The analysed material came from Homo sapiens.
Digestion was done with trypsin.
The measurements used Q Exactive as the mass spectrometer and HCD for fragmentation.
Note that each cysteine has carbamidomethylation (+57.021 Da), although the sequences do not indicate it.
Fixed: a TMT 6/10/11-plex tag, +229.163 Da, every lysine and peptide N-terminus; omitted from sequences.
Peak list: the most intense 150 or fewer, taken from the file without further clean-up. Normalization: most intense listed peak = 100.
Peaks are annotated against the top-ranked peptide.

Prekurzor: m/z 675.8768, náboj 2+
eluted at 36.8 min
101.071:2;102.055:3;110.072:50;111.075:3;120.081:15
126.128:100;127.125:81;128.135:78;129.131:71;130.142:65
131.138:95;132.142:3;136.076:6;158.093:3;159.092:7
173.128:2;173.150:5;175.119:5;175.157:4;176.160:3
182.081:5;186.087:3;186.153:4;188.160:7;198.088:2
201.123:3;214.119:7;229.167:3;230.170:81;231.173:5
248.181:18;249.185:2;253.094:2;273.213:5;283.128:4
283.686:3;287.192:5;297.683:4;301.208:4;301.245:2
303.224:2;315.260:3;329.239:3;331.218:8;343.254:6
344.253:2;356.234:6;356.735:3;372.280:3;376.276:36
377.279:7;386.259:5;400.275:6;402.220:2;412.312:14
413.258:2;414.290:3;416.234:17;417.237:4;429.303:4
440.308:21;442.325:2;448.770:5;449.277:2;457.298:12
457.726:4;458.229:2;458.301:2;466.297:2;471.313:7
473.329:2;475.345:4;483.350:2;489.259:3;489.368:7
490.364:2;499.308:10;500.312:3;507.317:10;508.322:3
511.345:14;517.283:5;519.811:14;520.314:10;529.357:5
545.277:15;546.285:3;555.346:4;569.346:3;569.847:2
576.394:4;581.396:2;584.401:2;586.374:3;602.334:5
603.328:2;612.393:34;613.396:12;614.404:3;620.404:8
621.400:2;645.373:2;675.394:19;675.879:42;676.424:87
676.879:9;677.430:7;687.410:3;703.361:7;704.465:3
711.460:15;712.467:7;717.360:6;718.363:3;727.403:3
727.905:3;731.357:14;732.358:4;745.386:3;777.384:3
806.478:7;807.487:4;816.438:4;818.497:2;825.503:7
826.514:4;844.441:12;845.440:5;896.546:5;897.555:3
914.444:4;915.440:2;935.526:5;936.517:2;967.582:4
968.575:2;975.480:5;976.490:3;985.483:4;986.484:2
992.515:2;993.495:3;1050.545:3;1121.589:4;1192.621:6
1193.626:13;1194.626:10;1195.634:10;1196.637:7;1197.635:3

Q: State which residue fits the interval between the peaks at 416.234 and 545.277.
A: The difference is 129.043, which corresponds to glutamate (E), residue mass 129.043.

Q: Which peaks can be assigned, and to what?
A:
376.276: y1 +K
507.317: y2 +M
620.404: y3 +L
806.478: y4 +W
935.526: y5 +E
1050.545: y6 +D
301.208: b1 +A
416.234: b2 +D
545.277: b3 +E
731.357: b4 +W
844.441: b5 +L
975.480: b6 +M
273.213: a1
517.283: a3
703.361: a4
675.879: p²⁺
102.055: immonium E
159.092: immonium W
230.170: tag ion
126.128: reporter ion
127.125: reporter ion
128.135: reporter ion
129.131: reporter ion
130.142: reporter ion
131.138: reporter ion
132.142: reporter ion 13C
231.173: tag ion 13C
377.279: y1 13C
417.237: b2 13C
508.322: y2 13C
546.285: b3 13C
732.358: b4 13C
807.487: y4 13C
845.440: b5 13C
976.490: b6 13C

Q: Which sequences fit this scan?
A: ADEWLMK (0.99)

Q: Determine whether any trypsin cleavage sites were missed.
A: No, none.

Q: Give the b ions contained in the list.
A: b1, b2, b3, b4, b5 and b6.

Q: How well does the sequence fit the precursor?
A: Expected m/z 675.8782; deviation -2.1 ppm.

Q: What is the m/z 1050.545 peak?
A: Peak at m/z 1050.545, assigned y6: the last 6 residues (DEWLMK), charge 1+.